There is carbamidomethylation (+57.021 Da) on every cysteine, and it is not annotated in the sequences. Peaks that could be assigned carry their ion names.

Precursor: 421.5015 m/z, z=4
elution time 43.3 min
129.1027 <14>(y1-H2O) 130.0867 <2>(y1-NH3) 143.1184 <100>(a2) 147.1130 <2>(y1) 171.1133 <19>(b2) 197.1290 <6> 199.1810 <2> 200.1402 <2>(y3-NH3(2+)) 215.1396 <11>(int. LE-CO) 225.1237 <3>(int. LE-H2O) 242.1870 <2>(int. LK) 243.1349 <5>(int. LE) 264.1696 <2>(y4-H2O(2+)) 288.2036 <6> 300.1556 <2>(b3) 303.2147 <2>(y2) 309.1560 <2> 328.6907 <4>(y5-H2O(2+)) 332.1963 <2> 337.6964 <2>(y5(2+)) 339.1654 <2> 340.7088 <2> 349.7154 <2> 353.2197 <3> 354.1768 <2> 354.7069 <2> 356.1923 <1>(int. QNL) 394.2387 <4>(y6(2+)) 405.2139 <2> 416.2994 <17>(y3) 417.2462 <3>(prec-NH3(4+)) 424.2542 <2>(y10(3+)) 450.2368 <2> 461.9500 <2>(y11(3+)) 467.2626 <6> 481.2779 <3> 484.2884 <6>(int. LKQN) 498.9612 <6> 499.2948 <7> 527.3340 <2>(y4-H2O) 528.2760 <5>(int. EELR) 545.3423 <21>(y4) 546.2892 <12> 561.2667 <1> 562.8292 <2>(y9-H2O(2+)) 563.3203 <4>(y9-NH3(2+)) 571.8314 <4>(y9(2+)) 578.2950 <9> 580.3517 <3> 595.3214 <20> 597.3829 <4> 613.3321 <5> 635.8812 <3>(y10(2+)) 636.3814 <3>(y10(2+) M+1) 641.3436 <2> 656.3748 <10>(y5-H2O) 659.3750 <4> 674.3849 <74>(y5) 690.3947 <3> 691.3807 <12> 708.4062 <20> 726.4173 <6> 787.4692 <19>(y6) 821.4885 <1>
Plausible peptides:
1. GLELKQNLIEELRK (secure)
Mass error: +2.5 ppm
Taxon: Homo sapiens

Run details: The sample material stems from Homo sapiens. Protein digestion was performed with trypsin. Fragmentation technique: HCD.